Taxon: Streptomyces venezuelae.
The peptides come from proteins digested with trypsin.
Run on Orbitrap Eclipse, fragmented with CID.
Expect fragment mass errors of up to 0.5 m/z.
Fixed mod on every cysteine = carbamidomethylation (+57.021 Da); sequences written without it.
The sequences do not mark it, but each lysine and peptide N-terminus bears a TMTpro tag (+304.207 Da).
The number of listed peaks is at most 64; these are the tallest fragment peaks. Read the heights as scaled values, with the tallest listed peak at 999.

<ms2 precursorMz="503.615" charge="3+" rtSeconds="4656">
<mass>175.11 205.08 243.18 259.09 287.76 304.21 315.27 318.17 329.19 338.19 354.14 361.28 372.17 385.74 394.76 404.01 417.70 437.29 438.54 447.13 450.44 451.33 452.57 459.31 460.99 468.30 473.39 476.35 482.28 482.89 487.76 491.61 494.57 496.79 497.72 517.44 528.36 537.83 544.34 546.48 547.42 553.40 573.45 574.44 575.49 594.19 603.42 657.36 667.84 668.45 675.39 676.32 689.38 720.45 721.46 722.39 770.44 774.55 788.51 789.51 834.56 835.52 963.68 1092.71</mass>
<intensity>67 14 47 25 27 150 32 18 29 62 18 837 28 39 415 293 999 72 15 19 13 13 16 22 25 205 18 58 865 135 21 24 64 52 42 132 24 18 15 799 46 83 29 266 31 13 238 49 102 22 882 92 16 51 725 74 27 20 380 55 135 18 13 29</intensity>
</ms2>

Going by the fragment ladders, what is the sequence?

The precursor has m/z 503.615 and charge 3+, which gives a neutral mass of 1507.823 Da.

The y ladder begins at 19.018 (water plus a proton) and is read from the C-terminus:
y1 175.11: +156.09 = R
y2 304.21: +129.10 = E
y? 675.39: +371.18 = an unresolved gap
y? 788.51: +113.12 = L/I
MH+ - last y ion: 720.32 = an unresolved gap

b series read N-terminus first; origin at a proton (1.007):
b2 517.44: +516.43 = a gap that could be D + P, or L/I + V, after taking off the terminal +304.21
b3 574.44: +57.00 = G
b4 721.46: +147.02 = possibly F, or M(+15.99)
b5 834.56: +113.10 = L/I
b6 963.68: +129.12 = E
b7 1092.71: +129.03 = E
Step from the final b ion to the whole peptide (MH+ - H2O): 398.11 = an unresolved gap

Given the precursor mass, the b ion at 1092.71 and the y ion at 304.21 break bonds that are 112.92 apart: L/I

These singly charged ions give only part of the sequence: {516.43}G{147.02}LEELER. L is written for L/I.

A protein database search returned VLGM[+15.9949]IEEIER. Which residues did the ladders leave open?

The gap of 516.43 is [+304.2071]-VL, calculated 516.360.
The gap of 147.02 is M[+15.9949], calculated 147.035.
The whole peptide comes to 1507.824 Da, against 1507.823 measured.

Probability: 99%
Assigned peaks:
  175.11 y1
  304.21 y2
  329.19 y5-H2O 2+
  338.19 y5 2+
  361.28 b4 2+
  385.74 y6-H2O 2+
  394.76 y6 2+
  417.70 b5 2+
  459.31 y7-H2O 2+
  468.30 y7 2+
  482.28 b6 2+
  487.76 y8-H2O 2+
  496.79 y8 2+
  517.44 b2
  528.36 y4-H2O
  546.48 a3 or y4
  553.40 y9 2+
  574.44 b3
  575.49 b3 iso1
  603.42 b8 2+
  657.36 y5-H2O
  667.84 b9 2+
  675.39 y5
  676.32 y5 iso1
  721.46 b4
  722.39 b4 iso1
  770.44 y6-H2O
  788.51 y6
  789.51 y6 iso1
  834.56 b5
  835.52 b5 iso1
  963.68 b6
  1092.71 b7